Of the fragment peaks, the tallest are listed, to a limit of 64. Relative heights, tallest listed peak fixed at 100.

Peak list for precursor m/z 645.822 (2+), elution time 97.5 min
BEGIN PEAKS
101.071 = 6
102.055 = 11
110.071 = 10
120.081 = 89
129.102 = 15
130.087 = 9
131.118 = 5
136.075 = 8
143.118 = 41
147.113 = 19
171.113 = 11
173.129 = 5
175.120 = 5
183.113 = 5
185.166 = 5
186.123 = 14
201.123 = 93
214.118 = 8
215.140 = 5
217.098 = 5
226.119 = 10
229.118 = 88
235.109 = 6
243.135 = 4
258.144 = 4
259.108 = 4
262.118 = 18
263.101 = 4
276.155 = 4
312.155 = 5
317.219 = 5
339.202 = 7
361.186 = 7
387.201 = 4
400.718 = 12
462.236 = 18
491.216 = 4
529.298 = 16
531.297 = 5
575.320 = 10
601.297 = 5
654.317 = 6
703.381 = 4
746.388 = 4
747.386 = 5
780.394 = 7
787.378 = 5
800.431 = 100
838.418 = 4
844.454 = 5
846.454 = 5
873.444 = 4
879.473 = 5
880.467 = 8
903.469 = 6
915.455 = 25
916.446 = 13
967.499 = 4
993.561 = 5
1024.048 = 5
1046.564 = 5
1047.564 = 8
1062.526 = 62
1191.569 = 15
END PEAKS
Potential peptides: {"VEFDPQLWEK": "99%"}
Formula: C61H87N13O18
Share of listed intensity explained: 67%
Bond coverage: 9 of 9
Explained peaks: 101.07 is imm Q; 102.06 is imm E; 120.08 is imm F; 129.10 is y1-H2O+; 130.09 is y1-NH3+; 147.11 is y1+; 201.12 is a2+; 226.12 is internal PQ; 229.12 is b2+; 235.11 is internal FD-CO; 258.14 is y2-H2O+; 263.10 is internal FD; 276.16 is y2+; 339.20 is internal PQL; 400.72 is y6++; 462.24 is y3+; 491.22 is b4+; 575.32 is y4+; 703.38 is y5+; 800.43 is y6+; 915.46 is y7+; 1062.53 is y8+; 1191.57 is y9+
Looks chimeric with: GLFNVIQGDRDTGPLLVNHPDVAK (4+), giving 171.11 is b2+; 317.22 is y3+; 529.30 is y5+; 531.30 is b5+; 879.47 is y8+

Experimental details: Protease: trypsin. Spectra were recorded on Orbitrap Exploris 480 using HCD fragmentation.